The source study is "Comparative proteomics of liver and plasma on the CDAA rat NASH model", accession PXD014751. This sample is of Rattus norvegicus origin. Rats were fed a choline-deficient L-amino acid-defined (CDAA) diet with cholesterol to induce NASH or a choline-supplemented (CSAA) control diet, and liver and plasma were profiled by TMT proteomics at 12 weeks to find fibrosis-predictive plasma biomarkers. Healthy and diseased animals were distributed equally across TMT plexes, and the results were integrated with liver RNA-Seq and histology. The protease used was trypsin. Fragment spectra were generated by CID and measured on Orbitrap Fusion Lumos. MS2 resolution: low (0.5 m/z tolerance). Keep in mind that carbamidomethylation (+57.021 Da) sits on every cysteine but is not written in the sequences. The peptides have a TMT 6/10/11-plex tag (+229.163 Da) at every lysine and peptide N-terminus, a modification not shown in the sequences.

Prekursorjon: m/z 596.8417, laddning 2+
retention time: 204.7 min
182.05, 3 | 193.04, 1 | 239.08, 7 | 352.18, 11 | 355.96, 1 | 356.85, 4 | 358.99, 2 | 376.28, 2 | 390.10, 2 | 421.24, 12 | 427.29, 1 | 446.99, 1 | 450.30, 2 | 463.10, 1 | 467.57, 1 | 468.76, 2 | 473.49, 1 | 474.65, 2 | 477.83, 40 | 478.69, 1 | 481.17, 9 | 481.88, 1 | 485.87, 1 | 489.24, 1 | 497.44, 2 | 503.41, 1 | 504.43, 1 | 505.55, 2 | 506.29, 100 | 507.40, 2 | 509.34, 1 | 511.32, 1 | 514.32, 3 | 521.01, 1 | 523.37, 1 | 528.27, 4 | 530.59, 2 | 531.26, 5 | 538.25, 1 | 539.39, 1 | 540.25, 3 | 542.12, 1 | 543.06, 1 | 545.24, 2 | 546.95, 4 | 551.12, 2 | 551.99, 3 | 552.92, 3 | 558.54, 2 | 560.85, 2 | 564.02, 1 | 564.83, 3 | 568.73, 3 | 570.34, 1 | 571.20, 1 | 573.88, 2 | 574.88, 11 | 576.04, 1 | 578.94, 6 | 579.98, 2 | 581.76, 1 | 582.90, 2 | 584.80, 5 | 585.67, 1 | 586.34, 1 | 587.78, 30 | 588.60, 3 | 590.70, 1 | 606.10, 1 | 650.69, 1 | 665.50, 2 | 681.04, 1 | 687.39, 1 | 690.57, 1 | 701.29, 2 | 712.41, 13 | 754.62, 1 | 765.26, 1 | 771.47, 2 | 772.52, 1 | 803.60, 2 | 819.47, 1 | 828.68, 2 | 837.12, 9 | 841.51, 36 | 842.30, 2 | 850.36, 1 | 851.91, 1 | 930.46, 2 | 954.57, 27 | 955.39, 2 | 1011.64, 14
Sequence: LGQALELGY 99%
Modifications: only the fixed ones; Formula: C52[13C]4H90N11[15N]O16; Matched intensity: 33%; Bond coverage: 5 of 8; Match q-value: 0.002; Precursor neutral mass: 1191.669 Da; Termini: one end was not made by the enzyme
Matched peaks: y1 (182.05), y2 (239.08), y3 (352.18), y4 (481.17), b3 (528.27), precursor-H2O++ (587.78), b5 (712.41), b6 (841.51), b7 (954.57), b7 M+1 (955.39), b8 (1011.64)